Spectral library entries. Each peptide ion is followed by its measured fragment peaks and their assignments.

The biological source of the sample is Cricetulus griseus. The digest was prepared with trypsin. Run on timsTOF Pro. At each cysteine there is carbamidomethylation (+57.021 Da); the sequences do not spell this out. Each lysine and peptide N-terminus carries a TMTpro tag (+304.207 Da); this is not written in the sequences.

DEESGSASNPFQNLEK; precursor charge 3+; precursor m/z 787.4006
115.098: 3
120.082: 28 "imm. F"
155.070: 4
157.074: 5
202.084: 3
203.106: 3
217.129: 9
219.134: 5
231.120: 4
253.244: 78
257.255: 88
261.270: 90
263.276: 100
267.290: 92
271.141: 4
289.120: 5
305.220: 3
317.157: 5
329.200: 3
349.256: 5
373.186: 6 "int. PFQ"
397.180: 5
399.163: 6
402.689: 3
420.243: 4 "b_1"
451.318: 15 "y_1"
452.266: 4
481.721: 4
533.300: 3 "y_6-NH3^2+"
549.283: 8 "b_2"
572.325: 12
580.360: 41 "y_2"
582.228: 3
582.755: 5
590.852: 3
600.313: 5 "int. PFQNL"
640.287: 6
678.325: 14 "b_3"
693.447: 15 "y_3"
695.805: 6
714.347: 3
755.404: 3
765.356: 8 "b_4"
790.462: 4 "y_4-NH3"
807.490: 18 "y_4"
822.384: 4 "b_5"
891.403: 21 "b_6-H2O"
903.503: 4
909.410: 11 "b_6"
918.521: 9 "y_5-NH3"
935.547: 9 "y_5"
980.445: 10 "b_7"
1049.486: 9
1067.482: 12 "b_8"
1135.514: 3
1162.630: 6 "y_7-NH3"
1164.500: 6 "b_9-NH3"
1179.679: 8 "y_7"
1181.524: 21 "b_9"
1257.665: 5
1258.667: 5
1518.670: 4
1571.907: 3
1573.890: 7
Assignment confidence: 99%